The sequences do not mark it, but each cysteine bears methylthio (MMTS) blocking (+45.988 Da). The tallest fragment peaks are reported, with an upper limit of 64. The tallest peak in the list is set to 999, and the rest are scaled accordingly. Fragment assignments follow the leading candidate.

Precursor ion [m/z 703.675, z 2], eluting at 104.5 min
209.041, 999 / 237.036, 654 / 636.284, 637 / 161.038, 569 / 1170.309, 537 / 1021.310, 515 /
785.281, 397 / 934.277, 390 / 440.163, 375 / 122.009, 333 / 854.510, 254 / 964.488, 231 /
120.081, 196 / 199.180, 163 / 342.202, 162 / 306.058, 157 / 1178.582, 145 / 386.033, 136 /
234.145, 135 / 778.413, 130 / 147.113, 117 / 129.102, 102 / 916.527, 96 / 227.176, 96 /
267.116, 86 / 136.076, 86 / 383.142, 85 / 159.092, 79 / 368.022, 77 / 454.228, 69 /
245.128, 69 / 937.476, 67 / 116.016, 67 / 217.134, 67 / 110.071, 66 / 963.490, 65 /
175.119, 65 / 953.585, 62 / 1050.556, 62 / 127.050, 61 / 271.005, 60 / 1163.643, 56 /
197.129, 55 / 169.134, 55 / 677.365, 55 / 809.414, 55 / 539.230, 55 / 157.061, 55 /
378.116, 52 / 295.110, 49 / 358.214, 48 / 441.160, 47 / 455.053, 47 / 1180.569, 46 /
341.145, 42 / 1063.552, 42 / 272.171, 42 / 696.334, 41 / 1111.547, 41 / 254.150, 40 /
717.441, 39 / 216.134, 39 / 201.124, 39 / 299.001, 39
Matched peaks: 147.113 is y1 +K, 234.145 is y2 +S, 383.142 is y3 +C, 440.163 is y4 +G, 539.230 is y5 +V, 636.284 is y6 +P, 785.281 is y7 +C, 934.277 is y8 +C, 1021.310 is y9 +S, 1170.309 is y10 +C, 237.036 is b2 +SC, 386.033 is b3 +C, 129.102 is y1-H2O, 216.134 is y2-H2O, 368.022 is b3-H2O, 455.053 is b4-H2O, 209.041 is a2, 169.134 is int PV-CO, 197.129 is int PV, 254.150 is int PVG, 271.005 is int CC-CO, 299.001 is int CC
Likeliest peptide: SCCSCCPVGCSK [near certain]
Mods: only the fixed ones; Molecular formula: C47H83N13O16S10; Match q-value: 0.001; Residues whose order the peaks leave open: S1-C2
Likely interfering peptide: LLDVWTYELPR (2+, m/z 702.88): 175.119 is y1, 227.176 is b2, 272.171 is y2, 342.202 is b3, 677.365 is y5, 778.413 is y6, 964.488 is y7, 1063.552 is y8, 1178.582 is y9

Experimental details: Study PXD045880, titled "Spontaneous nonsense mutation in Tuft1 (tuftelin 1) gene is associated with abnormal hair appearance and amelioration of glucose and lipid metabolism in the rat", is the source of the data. Derived from Rattus norvegicus. Experimental condition: strain: BXH6 recombinant inbred; material: liver; genotype: wild type. Protease for the digest: trypsin. For these measurements the instrument was Orbitrap Exploris 480 and fragmentation was done by HCD.